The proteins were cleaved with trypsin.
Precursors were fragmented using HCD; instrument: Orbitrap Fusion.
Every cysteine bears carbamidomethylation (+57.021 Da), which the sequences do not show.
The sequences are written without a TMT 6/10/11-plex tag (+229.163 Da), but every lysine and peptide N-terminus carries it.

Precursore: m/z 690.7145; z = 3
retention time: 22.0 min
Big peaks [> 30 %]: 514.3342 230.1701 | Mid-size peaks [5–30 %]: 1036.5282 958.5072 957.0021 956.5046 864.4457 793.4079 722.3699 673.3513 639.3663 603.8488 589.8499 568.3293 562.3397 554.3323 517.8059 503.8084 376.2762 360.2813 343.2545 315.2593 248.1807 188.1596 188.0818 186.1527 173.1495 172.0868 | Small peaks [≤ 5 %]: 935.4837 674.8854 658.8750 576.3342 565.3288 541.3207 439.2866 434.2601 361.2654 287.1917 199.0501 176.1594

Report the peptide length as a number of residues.
Peptide length = 13 residues.

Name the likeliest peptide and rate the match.
GFNKETAAACGEK, 0.99

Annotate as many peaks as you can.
{"tag ion": 230.1701, "b1": 287.1917, "y1": 376.2762, "b2": 434.2601, "b5++": 517.8059, "y3": 562.3397, "b6++": 568.3293, "b7++": 603.8488, "b8++": 639.3663, "b9++": 674.8854, "y4": 722.3699, "y5": 793.4079, "y6": 864.4457, "y7": 935.4837, "y8": 1036.5282}

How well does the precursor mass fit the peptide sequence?
The expected m/z is 690.7134, making the error +1.6 ppm.

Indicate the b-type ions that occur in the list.
b1, b2, b5, b6, b7, b8 and b9.